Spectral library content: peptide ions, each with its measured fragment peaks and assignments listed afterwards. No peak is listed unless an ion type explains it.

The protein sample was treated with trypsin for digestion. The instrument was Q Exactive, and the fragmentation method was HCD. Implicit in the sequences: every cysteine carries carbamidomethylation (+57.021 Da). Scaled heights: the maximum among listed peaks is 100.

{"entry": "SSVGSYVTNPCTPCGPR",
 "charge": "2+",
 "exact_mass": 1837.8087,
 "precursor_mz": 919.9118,
 "msms": [[136.076, 8, "Imm-Y"], [223.107, 2, "internal-SY-CO"], [244.131, 1, "internal-SVG"], [251.104, 1, "internal-SY"], [256.130, 5, "b3-H2O"], [290.114, 4, "internal-GSY-H2O"], [308.123, 2, "internal-GSY"], [313.150, 2, "b4-H2O"], [329.192, 2, "y3"], [400.185, 5, "b5-H2O"], [407.191, 5, "internal-VGSY"], [472.711, 4, "y8++"], [563.245, 5, "b6-H2O"], [569.252, 5, "y5-NH3"], [581.258, 2, "b6"], [586.277, 27, "y5"], [662.305, 2, "b7-H2O"], [687.326, 7, "y6"], [781.369, 1, "b8"], [847.352, 2, "y7"], [944.408, 100, "y8"], [1058.452, 32, "y9"], [1159.501, 67, "y10"], [1241.533, 1, "y11-NH3"], [1258.569, 26, "y11"], [1421.625, 11, "y12"], [1508.649, 4, "y13"], [1565.681, 5, "y14"]]}
Certainty: 99%

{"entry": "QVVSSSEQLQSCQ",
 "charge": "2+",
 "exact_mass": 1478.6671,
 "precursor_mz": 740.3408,
 "msms": [[130.050, 41, "y1-NH3"], [133.043, 15, "Imm-C(cam)"], [147.076, 100, "y1"], [198.087, 3, "internal-QS-H2O"], [199.071, 7, "internal-SE-H2O"], [200.140, 31, "a2"], [210.123, 8, "b2-H2O"], [216.097, 6, "internal-QS"], [217.082, 2, "internal-SE"], [220.075, 9, "internal-SC-CO"], [228.134, 28, "b2"], [240.097, 3, "internal-EQ-H2O"], [242.150, 13, "internal-QL"], [248.070, 63, "internal-SC"], [258.108, 3, "internal-EQ"], [289.097, 22, "y2-H2O"], [290.079, 16, "y2-NH3"], [307.107, 66, "y2"], [309.194, 11, "b3-H2O"], [310.175, 15, "b3-NH3"], [327.130, 3, "internal-SEQ-H2O"], [327.203, 18, "b3"], [345.140, 8, "internal-SEQ"], [370.209, 6, "internal-QLQ"], [376.128, 9, "y3-H2O"], [394.139, 39, "y3"], [396.222, 2, "b4-H2O"], [397.208, 8, "b4-NH3"], [414.233, 5, "b4"], [432.171, 2, "internal-SSEQ"], [483.257, 6, "b5-H2O"], [501.268, 2, "b5"], [504.187, 18, "y4-H2O"], [505.174, 2, "y4-NH3"], [522.193, 14, "y4"], [570.286, 3, "b6-H2O"], [588.292, 3, "b6"], [635.283, 8, "y5"], [699.327, 10, "b7-H2O"], [717.339, 8, "b7"], [827.389, 15, "b8-H2O"], [845.394, 18, "b8"], [940.468, 9, "b9-H2O"], [941.455, 8, "b9-NH3"], [958.478, 8, "b9"], [1068.522, 6, "b10-H2O"]]}
Certainty: 99%

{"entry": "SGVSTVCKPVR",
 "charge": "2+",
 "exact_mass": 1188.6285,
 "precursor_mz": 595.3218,
 "msms": [[129.102, 9, "internal-GV-CO"], [157.097, 5, "internal-GV"], [175.119, 25, "y1"], [226.118, 6, "b3-H2O"], [244.130, 37, "b3"], [289.133, 10, "internal-CK"], [330.186, 7, "y5++"], [331.163, 7, "b4"], [371.240, 44, "y3"], [379.719, 7, "y6++"], [414.199, 10, "b5-H2O"], [430.246, 9, "y7++"], [473.764, 51, "y8++"], [499.329, 9, "y4"], [513.263, 8, "b6-H2O"], [523.295, 7, "y9++"], [551.803, 10, "y10++"], [586.317, 9, "parent-H2O++"], [659.365, 94, "y5"], [758.432, 50, "y6"], [859.489, 39, "y7"], [946.513, 100, "y8"]]}
Certainty: 99%